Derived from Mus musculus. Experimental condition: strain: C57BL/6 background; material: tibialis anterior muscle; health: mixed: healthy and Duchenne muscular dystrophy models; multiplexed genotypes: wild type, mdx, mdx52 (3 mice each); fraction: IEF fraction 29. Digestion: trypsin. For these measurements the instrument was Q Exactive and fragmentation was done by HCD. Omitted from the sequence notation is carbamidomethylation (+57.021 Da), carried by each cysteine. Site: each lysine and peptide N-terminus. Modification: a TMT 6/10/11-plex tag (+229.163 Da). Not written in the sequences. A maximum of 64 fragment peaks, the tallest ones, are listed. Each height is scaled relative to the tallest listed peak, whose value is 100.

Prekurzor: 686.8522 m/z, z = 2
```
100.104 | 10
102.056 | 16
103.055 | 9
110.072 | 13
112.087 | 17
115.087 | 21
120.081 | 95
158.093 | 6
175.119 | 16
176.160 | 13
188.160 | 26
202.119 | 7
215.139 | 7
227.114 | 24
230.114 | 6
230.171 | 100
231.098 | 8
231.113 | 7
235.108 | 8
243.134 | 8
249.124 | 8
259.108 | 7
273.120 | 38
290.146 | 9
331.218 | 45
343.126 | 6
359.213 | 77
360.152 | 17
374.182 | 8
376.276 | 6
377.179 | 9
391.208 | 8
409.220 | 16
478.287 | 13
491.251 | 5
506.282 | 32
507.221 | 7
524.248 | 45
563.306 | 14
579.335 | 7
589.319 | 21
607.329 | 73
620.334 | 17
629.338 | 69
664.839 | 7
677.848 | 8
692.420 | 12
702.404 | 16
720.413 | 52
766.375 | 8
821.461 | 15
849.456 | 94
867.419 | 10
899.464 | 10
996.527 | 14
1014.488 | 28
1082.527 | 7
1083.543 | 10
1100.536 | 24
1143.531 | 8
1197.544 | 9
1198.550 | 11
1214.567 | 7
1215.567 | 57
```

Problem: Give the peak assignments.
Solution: 290.15 [y2], 377.18 [y3], 524.25 [y4], 766.38 [y6], 867.42 [y7], 1014.49 [y8], 359.21 [b1], 506.28 [b2], 607.33 [b3], 720.41 [b4], 849.46 [b5], 996.53 [b6], 620.33 [b8^2], 273.12 [y2-17], 360.15 [y3-17], 507.22 [y4-17], 589.32 [b3-18], 702.40 [b4-18], 331.22 [a1], 478.29 [a2], 579.34 [a3], 692.42 [a4], 821.46 [a5], 677.85 [parent-18^2], 215.14 [TL internal], 231.11 [FT-18 internal], 235.11 [FS internal], 243.13 [LE internal], 249.12 [FT internal], 391.21 [FSR internal], 491.25 [FTLE internal], 102.06 [immonium E], 112.09 [immonium R-17], 120.08 [immonium F], 230.17 [intact tag]

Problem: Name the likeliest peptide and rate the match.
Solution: EFTLEFSRD
Reliability: secure

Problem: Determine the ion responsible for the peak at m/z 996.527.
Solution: The m/z 996.527 peak is b6, meaning the first 6 residues (EFTLEF), charge 1+.

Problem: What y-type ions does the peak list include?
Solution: y2, y3, y4, y6, y7 and y8.

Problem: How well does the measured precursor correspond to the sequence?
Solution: The theoretical m/z is 686.8509, which gives an error of +1.8 ppm.

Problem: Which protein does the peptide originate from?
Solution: Sarcoplasmic/endoplasmic reticulum calcium ATPase 1 (Atp2a1, Q8R429), residues 482 to 490; number of other genes with the same peptide: 2.